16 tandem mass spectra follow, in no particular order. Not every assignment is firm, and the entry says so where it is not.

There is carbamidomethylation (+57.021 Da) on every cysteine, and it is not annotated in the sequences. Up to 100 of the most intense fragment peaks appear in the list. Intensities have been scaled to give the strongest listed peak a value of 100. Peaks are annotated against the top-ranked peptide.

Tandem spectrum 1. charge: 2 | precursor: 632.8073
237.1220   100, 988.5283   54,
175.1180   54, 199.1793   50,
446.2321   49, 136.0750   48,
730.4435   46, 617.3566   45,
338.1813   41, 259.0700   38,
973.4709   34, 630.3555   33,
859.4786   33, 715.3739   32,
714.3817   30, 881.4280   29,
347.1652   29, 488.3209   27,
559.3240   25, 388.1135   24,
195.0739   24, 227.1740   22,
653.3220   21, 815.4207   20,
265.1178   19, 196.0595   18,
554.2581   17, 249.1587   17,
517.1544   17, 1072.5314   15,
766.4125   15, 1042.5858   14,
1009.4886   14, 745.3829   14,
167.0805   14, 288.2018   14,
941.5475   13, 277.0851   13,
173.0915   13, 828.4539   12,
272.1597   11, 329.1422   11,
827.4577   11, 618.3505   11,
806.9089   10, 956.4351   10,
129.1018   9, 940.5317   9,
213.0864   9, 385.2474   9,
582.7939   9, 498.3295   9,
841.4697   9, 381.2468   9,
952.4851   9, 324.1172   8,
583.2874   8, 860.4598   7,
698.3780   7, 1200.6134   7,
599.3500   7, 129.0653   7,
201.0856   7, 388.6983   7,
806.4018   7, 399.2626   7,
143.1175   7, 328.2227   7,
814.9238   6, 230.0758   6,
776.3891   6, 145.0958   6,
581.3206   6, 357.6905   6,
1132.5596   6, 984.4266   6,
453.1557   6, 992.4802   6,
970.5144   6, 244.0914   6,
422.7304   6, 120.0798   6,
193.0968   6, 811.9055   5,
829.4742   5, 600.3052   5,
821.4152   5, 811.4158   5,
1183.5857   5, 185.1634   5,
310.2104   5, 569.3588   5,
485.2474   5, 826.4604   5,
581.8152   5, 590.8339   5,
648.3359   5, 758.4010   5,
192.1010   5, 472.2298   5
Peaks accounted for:
175.12	y1 +R
288.20	y2 +L
488.32	y4 +SI
617.36	y5 +E
730.44	y6 +L
859.48	y7 +E
988.53	y8 +E
277.09	b2 +EM(+15.99)
599.35	y5-H2O
841.47	y7-H2O
970.51	y8-H2O
213.09	b2-CH4SO
259.07	b2-H2O
388.11	b3-H2O
517.15	b4-H2O
Top candidate: EM(+15.99)EELESILR
Chance of being right: 99%
Not ruled out: -
Elemental formula: C52H89N13O21S; Calculated monoisotopic mass: 1263.6017 Da; Mass error: -1.3 ppm; Matched intensity: 25%

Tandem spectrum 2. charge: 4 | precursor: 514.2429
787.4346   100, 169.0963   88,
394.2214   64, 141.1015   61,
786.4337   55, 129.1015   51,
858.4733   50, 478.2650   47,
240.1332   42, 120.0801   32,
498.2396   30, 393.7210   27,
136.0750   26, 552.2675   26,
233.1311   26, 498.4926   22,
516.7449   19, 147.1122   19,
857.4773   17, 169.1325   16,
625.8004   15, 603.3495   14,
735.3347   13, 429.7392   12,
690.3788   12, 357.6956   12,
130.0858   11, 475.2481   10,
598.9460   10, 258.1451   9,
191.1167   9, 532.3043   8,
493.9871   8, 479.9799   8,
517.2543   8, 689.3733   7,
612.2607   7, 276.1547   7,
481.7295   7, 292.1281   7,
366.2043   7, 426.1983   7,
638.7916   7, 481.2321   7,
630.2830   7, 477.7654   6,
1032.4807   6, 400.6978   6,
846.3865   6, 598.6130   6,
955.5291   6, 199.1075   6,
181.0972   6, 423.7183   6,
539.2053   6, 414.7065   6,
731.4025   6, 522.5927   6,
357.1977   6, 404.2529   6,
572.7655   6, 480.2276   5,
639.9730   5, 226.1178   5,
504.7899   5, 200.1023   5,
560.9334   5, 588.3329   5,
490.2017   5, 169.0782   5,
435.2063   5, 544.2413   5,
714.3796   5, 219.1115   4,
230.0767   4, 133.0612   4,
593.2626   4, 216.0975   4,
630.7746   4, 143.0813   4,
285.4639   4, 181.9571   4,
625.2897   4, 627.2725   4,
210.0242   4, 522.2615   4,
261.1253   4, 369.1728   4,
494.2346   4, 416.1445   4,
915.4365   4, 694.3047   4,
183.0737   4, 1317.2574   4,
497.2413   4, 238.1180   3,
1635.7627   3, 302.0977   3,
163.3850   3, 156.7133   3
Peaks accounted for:
147.11	y1 +K
276.15	y2 +E
404.25	y3 +K
532.30	y4 +Q
603.35	y5 +A
731.40	y6 +Q
366.20	y6²⁺
423.72	y7²⁺ +D
481.23	y8²⁺ +D
1032.48	y9 +A
516.74	y9²⁺
552.27	y10²⁺ +A
625.80	y11²⁺ +F
522.26	y14³⁺ +ADK
598.61	y16³⁺ +ND
261.13	b2 +M(+15.99)I
490.20	b4 +ND
129.10	y1-H2O
130.09	y1-NH3
258.15	y2-H2O
714.38	y6-NH3
357.20	y6-H2O²⁺
357.70	y6-NH3²⁺
414.71	y7-H2O²⁺
426.20	b4-CH4SO
612.26	b6-CH4SO
233.13	a2
498.24	precursor-CH4SO⁴⁺
302.10	int DAD
120.08	Imm-F
481.73	y8²⁺ iso1
498.49	precursor-CH4SO⁴⁺ iso1
522.59	y14³⁺ iso1
598.95	y16³⁺ iso1
Top candidate: M(+15.99)INDADKFAADDQAQKEK
Chance of being right: 99%
Not ruled out: -
Elemental formula: C85H136N24O33S; Calculated monoisotopic mass: 2052.9422 Da; Mass error: +0.1 ppm; Matched intensity: 32%

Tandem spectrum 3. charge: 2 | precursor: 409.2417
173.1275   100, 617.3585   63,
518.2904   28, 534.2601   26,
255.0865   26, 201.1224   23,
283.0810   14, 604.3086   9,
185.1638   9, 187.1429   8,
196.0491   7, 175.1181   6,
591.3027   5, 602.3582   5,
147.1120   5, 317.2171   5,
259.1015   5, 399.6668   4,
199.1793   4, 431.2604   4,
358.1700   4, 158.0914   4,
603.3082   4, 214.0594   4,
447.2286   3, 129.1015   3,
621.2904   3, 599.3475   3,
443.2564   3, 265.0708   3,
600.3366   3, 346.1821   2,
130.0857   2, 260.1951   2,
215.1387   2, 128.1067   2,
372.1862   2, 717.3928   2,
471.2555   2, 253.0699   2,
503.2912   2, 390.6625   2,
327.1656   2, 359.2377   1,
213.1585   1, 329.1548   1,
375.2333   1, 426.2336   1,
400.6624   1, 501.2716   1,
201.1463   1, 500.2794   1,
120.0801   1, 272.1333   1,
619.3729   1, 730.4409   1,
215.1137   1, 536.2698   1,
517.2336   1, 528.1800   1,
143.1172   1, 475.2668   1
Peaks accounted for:
147.11	y1 +K
260.20	y2 +L
317.22	y3 +G
431.26	y4 +N
518.29	y5 +S
617.36	y6 +V
730.44	y7 +L
201.12	b2 +SL
129.10	y1-H2O
130.09	y1-NH3
500.28	y5-H2O
599.35	y6-H2O
600.34	y6-NH3
173.13	a2
185.16	int LV-CO
213.16	int LV
259.10	int SNG
358.17	int VSNG
372.19	int SNGL
Top candidate: SLVSNGLK
Chance of being right: 99%
Not ruled out: -
Elemental formula: C35H64N10O12; Calculated monoisotopic mass: 816.4705 Da; Mass error: -2.0 ppm; Matched intensity: 60%

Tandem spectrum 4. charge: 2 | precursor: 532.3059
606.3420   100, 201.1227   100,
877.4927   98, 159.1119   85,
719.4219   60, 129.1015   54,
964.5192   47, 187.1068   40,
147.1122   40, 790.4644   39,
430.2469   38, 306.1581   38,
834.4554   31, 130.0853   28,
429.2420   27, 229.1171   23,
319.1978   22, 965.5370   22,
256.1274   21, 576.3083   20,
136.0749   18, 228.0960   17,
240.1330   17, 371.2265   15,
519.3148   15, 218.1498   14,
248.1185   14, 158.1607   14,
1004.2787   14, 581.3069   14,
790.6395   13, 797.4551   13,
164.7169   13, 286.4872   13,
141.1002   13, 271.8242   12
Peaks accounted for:
147.11	y1 +K
218.15	y2 +A
319.20	y3 +T
519.31	y5 +TV
606.34	y6 +S
719.42	y7 +I
790.46	y8 +A
877.49	y9 +S
964.52	y10 +S
187.11	b2 +VS
129.10	y1-H2O
130.09	y1-NH3
201.12	y2-NH3
430.25	y9-H2O²⁺
256.13	b3-H2O
159.11	a2
Top candidate: VSSAISTVTAK
Chance of being right: 99%
Not ruled out: -
Elemental formula: C45H82N12O17; Calculated monoisotopic mass: 1062.5921 Da; Mass error: +4.8 ppm; Matched intensity: 69%

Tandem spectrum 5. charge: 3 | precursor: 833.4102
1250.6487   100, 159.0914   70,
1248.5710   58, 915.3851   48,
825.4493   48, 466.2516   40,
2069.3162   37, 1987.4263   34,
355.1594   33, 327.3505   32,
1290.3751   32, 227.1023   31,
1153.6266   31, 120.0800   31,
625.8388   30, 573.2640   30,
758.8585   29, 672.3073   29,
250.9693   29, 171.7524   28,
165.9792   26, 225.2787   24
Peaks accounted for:
466.25	y4
1153.63	y10
1250.65	y11 +P
625.84	y11²⁺
1248.57	b11
227.10	int PE
120.08	Imm-F
159.09	Imm-W
Top candidate: KNDDAANSVFWPEQAVFLGHPR
Chance of being right: 60%
Not ruled out: another sequence or form [40%]

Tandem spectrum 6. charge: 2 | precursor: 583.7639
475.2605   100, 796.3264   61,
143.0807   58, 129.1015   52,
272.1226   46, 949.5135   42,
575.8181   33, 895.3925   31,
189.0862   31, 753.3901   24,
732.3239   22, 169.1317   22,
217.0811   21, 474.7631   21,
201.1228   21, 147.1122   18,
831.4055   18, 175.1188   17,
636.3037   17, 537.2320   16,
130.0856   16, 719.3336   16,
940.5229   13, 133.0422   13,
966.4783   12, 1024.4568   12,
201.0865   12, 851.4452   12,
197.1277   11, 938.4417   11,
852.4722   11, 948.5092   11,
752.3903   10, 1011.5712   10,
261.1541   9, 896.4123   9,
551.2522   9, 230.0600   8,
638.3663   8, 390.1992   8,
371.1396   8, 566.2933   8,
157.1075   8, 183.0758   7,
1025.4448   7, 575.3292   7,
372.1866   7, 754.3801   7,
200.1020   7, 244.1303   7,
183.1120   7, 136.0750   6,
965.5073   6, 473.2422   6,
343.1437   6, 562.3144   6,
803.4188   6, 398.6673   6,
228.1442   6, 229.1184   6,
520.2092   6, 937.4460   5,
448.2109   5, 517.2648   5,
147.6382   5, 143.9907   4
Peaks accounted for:
147.11	y1 +K
261.15	y2 +N
390.20	y3 +E
537.23	y4 +M(+15.99)
636.30	y5 +V
796.33	y6 +C
398.67	y6²⁺
895.39	y7 +V
143.08	b2 +AA
272.12	b3 +E
129.10	y1-H2O
130.09	y1-NH3
372.19	y3-H2O
520.21	y4-NH3
244.13	a3
133.04	Imm-C(cam)
Top candidate: AAEVCVM(+15.99)ENK
Chance of being right: 99%
Not ruled out: -
Elemental formula: C46H79N13O18S2; Calculated monoisotopic mass: 1165.5107 Da; Mass error: +2.1 ppm; Matched intensity: 35%

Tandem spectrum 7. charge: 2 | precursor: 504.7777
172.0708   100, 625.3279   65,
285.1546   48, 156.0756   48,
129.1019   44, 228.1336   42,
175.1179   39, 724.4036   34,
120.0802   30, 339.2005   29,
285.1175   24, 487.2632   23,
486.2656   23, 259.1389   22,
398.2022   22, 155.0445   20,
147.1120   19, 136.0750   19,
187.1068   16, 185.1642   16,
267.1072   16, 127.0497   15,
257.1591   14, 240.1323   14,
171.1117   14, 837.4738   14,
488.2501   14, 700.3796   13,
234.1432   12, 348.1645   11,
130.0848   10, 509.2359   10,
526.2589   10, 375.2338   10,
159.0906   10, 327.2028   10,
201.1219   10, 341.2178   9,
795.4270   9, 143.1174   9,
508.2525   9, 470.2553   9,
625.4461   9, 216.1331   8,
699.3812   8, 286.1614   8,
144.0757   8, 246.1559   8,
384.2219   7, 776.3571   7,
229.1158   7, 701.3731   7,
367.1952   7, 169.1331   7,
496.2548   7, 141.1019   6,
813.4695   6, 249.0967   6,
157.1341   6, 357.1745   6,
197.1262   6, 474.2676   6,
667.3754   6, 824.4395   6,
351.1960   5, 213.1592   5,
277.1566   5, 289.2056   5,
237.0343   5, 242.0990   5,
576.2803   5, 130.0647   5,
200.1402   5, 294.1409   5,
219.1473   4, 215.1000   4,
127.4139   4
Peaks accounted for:
156.08	y1 +H
285.12	y2 +E
398.20	y3 +I
526.26	y4 +Q
625.33	y5 +V
837.47	y7 +LV
172.07	b2 +GN
285.15	b3 +L
384.22	b4 +V
267.11	y2-H2O
508.25	y4-H2O
509.24	y4-NH3
155.04	b2-NH3
367.20	b4-NH3
144.08	a2
257.16	a3
185.16	int LV-CO
200.14	int NL-CO
213.16	int LV
228.13	int NL
327.20	int NLV
341.22	int VQI
470.26	int VQIE
Top candidate: GNLVVQIEH
Chance of being right: 99%
Not ruled out: -
Elemental formula: C44H73N13O14; Calculated monoisotopic mass: 1007.5400 Da; Mass error: +0.8 ppm; Matched intensity: 45%

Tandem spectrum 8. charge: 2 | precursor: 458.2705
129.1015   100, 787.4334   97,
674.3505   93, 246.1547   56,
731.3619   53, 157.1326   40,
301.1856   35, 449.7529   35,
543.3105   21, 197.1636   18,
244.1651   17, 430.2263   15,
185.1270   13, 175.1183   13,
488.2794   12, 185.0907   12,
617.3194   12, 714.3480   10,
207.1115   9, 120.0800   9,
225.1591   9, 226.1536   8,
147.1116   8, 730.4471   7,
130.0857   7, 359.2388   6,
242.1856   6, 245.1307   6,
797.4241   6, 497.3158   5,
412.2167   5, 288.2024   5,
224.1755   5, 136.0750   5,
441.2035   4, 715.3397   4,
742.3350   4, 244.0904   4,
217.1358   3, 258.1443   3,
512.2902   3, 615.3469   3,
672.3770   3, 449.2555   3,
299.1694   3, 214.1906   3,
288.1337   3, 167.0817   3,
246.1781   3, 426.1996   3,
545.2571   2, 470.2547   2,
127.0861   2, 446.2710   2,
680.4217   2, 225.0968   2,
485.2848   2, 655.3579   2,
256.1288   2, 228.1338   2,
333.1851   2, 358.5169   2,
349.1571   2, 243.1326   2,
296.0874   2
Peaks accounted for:
147.11	y1 +K
244.17	y2 +P
301.19	y3 +G
430.23	y4 +E
543.31	y5 +I
674.35	y6 +M
787.43	y7 +L
242.19	b2 +KL
615.35	b5 +MIE
672.38	b6 +G
129.10	y1-H2O
130.09	y1-NH3
226.15	y2-H2O
412.22	y4-H2O
224.18	b2-H2O
225.16	b2-NH3
299.17	b5-H2O²⁺
214.19	a2
449.26	precursor-H2O²⁺
449.75	precursor-NH3²⁺
217.14	int LM-CO
243.13	int IE
245.13	int LM
Top candidate: KLMIEGPK
Chance of being right: 99%
Not ruled out: -
Elemental formula: C41H74N10O11S; Calculated monoisotopic mass: 914.5259 Da; Mass error: +0.6 ppm; Matched intensity: 58%

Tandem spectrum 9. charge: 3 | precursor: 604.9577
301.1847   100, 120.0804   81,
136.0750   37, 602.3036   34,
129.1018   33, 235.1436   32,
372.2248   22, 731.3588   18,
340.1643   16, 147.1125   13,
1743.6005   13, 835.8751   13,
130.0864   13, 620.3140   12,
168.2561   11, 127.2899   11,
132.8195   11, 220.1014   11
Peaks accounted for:
147.11	y1 +K
301.18	y3 +PG
372.22	y4 +A
602.30	y6 +ET
731.36	y7 +E
620.31	b6
129.10	y1-H2O
130.09	y1-NH3
235.14	a2
120.08	Imm-F
136.08	Imm-Y
Top candidate: YVGQATVSEFEETAPGK
Chance of being right: 90%
Not ruled out: -
Elemental formula: C80H121N19O29; Calculated monoisotopic mass: 1811.8578 Da; Mass error: -3.6 ppm; Matched intensity: 82%

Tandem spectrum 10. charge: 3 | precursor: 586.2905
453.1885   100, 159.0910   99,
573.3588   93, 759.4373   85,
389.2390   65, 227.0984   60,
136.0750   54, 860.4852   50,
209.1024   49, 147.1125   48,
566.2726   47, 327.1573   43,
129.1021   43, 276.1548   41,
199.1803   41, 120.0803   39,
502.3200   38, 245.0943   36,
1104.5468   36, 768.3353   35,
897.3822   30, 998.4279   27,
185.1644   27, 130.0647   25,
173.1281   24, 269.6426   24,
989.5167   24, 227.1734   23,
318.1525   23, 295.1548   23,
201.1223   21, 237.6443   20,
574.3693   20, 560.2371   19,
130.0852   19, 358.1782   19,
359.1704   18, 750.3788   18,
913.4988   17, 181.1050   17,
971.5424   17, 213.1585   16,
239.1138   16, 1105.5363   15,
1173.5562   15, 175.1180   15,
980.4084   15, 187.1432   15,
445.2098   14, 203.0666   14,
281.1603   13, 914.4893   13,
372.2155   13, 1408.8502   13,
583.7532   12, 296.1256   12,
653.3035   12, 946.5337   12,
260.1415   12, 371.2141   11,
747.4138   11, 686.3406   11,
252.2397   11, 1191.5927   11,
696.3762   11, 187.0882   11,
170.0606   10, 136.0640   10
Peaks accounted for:
147.11	y1 +K
276.15	y2 +E
389.24	y3 +I
502.32	y4 +I
573.36	y5 +A
759.44	y6 +W
860.49	y7 +T
989.52	y8 +E
1104.55	y9 +D
1191.59	y10 +S
209.10	b2 +HA
453.19	b4 +PM(+15.99)
227.10	b4²⁺
566.27	b5 +I
653.30	b6 +S
327.16	b6²⁺
768.34	b7 +D
897.38	b8 +E
998.43	b9 +T
129.10	y1-H2O
130.09	y1-NH3
372.22	y3-NH3
371.21	y6-H2O²⁺
1173.56	y10-H2O
318.15	b6-H2O²⁺
980.41	b9-H2O
583.75	b10-H2O²⁺
181.11	a2
173.13	int IS-CO
199.18	int II-CO
201.12	int IS
203.07	int SD
227.17	int II
245.09	int PM(+15.99)
358.18	int PM(+15.99)I
359.17	int TWA
445.21	int PM(+15.99)IS
560.24	int PM(+15.99)ISD
159.09	Imm-W
Top candidate: HAPM(+15.99)ISDETWAIIEK
Chance of being right: 99%
Not ruled out: -
Elemental formula: C78H121N19O25S; Calculated monoisotopic mass: 1755.8502 Da; Mass error: -0.3 ppm; Matched intensity: 73%

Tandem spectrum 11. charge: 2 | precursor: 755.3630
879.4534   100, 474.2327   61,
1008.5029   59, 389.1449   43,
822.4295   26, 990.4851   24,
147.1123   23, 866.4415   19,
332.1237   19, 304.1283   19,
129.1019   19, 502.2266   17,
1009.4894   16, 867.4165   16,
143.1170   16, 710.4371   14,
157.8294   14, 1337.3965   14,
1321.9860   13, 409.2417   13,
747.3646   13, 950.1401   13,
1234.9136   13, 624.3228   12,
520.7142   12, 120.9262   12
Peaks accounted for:
147.11	y1 +K
409.24	y3 +YV
624.32	y5 +SQ
822.43	y7 +PT
879.45	y8 +G
1008.50	y9 +E
332.12	b3 +(-17.03)-QYG
389.14	b4 +G
502.23	b5 +I
129.10	y1-H2O
990.49	y9-H2O
304.13	a3
474.23	a5
Top candidate: (-17.03)-QYGGIEGPTSQYVK
Chance of being right: 99%
Not ruled out: -
Elemental formula: C68H100N16O23; Calculated monoisotopic mass: 1508.7147 Da; Mass error: -2.2 ppm; Matched intensity: 70%

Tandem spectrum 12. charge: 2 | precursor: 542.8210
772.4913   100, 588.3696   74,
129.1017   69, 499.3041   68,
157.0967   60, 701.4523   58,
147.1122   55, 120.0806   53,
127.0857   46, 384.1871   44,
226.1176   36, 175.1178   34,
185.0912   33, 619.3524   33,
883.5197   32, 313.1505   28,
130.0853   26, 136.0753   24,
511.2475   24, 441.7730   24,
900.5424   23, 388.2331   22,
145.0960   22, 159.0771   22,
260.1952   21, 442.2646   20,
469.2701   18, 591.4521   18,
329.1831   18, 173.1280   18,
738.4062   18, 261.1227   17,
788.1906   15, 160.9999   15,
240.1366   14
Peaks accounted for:
147.11	y1 +K
260.20	y2 +I
588.37	y6
701.45	y7 +I
772.49	y8 +A
900.54	y9 +Q
499.30	y10²⁺ +P
185.09	b2 +SP
313.15	b3 +Q
384.19	b4 +A
129.10	y1-H2O
130.09	y1-NH3
883.52	y9-NH3
441.77	y9-H2O²⁺
442.26	y9-NH3²⁺
157.10	a2
226.12	int PQ
329.18	int AISG
Top candidate: SPQAISGAIIK
Chance of being right: 99%
Not ruled out: -
Elemental formula: C48H85N13O15; Calculated monoisotopic mass: 1083.6288 Da; Mass error: -1.3 ppm; Matched intensity: 66%

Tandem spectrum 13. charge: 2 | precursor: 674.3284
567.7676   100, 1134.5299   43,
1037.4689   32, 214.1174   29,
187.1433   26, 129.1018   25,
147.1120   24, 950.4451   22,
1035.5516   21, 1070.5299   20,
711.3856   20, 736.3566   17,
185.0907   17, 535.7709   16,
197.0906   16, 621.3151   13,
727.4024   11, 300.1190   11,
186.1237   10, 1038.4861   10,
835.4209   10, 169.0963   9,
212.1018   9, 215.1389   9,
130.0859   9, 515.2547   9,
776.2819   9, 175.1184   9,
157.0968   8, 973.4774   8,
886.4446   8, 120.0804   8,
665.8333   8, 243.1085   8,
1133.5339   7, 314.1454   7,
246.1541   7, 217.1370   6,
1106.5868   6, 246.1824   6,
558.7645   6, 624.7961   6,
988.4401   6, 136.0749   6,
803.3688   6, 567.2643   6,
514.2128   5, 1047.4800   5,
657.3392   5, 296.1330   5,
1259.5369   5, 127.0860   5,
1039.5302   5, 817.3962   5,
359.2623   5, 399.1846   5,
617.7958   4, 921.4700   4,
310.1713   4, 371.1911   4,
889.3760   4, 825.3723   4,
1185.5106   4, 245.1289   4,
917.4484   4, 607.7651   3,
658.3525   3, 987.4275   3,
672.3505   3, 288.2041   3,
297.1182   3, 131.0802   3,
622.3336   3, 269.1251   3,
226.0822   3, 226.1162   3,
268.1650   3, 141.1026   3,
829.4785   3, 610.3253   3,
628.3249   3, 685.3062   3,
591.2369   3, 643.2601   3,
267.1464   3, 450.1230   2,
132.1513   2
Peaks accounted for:
147.11	y1 +K
246.18	y2 +V
359.26	y3 +L
621.32	y5 +M(+15.99)D
736.36	y6 +D
835.42	y7 +V
950.45	y8 +D
1037.47	y9 +S
1134.53	y10 +P
567.77	y10²⁺
624.80	y11²⁺ +N
214.12	b2 +VN
129.10	y1-H2O
130.09	y1-NH3
672.35	y6-CH4SO
817.40	y7-H2O
886.44	y8-CH4SO
973.48	y9-CH4SO
1070.53	y10-CH4SO
535.77	y10-CH4SO²⁺
558.76	y10-H2O²⁺
197.09	b2-NH3
186.12	a2
157.10	int PS-CO
185.09	int PS
212.10	int NP
300.12	int PSD
399.18	int PSDV
514.21	int PSDVD
Top candidate: VNPSDVDM(+15.99)DLVK
Chance of being right: 99%
Not ruled out: -
Elemental formula: C56H94N14O22S; Calculated monoisotopic mass: 1346.6388 Da; Mass error: +2.6 ppm; Matched intensity: 59%

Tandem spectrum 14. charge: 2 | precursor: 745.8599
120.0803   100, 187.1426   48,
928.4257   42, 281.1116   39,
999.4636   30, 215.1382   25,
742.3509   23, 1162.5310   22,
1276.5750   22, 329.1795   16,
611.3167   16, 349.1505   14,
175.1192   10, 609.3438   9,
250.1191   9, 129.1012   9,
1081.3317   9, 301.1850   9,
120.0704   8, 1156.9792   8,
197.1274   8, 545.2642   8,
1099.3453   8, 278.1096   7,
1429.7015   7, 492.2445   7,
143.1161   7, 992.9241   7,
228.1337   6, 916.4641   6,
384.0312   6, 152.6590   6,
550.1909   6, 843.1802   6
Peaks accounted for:
175.12	y1 +R
611.32	y5
742.35	y6 +M
928.43	y7 +W
999.46	y8 +A
1162.53	y9 +Y
1276.58	y10 +N
215.14	b2 +TL
329.18	b3 +N
492.24	b4 +Y
197.13	b2-H2O
545.26	b5-H2O
187.14	a2
301.19	a3
228.13	int LN
349.15	int NYA
120.08	Imm-F
Top candidate: TLNYAWMTSTFR
Chance of being right: 99%
Not ruled out: -
Elemental formula: C68H99N17O19S; Calculated monoisotopic mass: 1489.7024 Da; Mass error: +1.9 ppm; Matched intensity: 72%

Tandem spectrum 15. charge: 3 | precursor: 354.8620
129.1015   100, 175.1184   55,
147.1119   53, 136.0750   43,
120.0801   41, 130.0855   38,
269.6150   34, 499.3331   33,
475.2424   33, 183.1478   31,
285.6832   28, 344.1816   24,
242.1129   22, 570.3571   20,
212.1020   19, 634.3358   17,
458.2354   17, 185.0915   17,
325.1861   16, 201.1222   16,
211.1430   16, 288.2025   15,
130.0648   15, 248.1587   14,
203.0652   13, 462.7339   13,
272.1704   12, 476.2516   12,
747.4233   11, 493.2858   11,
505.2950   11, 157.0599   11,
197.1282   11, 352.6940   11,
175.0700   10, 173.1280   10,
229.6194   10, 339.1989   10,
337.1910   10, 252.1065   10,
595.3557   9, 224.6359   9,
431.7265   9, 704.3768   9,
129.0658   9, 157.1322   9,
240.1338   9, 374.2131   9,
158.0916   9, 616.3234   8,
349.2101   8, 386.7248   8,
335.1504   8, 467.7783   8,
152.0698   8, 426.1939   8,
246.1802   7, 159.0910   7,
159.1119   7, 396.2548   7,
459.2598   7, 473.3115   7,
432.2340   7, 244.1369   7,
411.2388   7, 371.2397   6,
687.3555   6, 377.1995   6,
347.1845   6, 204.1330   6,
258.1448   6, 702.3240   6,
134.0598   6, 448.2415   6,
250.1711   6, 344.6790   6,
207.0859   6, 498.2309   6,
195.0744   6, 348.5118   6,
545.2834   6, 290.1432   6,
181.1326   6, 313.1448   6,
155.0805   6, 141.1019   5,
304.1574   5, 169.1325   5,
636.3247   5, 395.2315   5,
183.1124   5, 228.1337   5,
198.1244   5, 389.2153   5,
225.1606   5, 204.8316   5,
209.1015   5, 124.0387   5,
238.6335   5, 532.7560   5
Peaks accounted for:
147.11	y1 +K
248.16	y2 +T
377.20	y3 +E
505.30	y4 +K
634.34	y5 +E
747.42	y6 +L
374.21	y6²⁺
431.73	y7²⁺ +D
475.24	y8²⁺ +S
201.12	b2 +IS
129.10	y1-H2O
130.09	y1-NH3
616.32	y5-H2O
183.11	b2-H2O
173.13	a2
Top candidate: ISDLEKETK
Chance of being right: 99%
Not ruled out: -
Elemental formula: C45H79N11O18; Calculated monoisotopic mass: 1061.5605 Da; Mass error: +3.5 ppm; Matched intensity: 26%

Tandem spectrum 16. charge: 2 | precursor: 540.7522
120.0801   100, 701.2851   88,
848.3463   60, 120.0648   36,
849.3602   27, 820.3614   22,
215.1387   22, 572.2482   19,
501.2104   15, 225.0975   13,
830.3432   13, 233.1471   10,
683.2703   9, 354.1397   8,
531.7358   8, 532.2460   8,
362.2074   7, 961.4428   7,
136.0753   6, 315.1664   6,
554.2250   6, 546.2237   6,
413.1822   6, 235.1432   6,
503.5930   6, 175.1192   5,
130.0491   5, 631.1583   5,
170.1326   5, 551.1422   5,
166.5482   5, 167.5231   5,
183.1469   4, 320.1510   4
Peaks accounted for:
120.06	y1 +T
233.15	y2 +L
225.10	b2 +HS
354.14	b3 +E
501.21	b4 +F
572.25	b5 +A
701.29	b6 +E
848.35	b7 +F
961.44	b8 +L
215.14	y2-H2O
362.21	y3-H2O
554.23	b5-H2O
683.27	b6-H2O
830.34	b7-H2O
820.36	a7
532.25	precursor-NH3²⁺
120.08	Imm-F
Top candidate: HSEFAEFLT
Chance of being right: 99%
Not ruled out: -
Elemental formula: C50H69N11O16; Calculated monoisotopic mass: 1079.4924 Da; Mass error: -2.3 ppm; Matched intensity: 79%

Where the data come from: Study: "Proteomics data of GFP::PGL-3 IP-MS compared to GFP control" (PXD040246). Organism: Caenorhabditis elegans. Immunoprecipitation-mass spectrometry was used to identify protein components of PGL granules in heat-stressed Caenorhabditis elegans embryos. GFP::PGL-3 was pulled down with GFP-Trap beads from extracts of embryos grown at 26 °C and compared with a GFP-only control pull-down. The enzyme used for digestion was trypsin. Spectra from Orbitrap Exploris 480, fragmentation method HCD.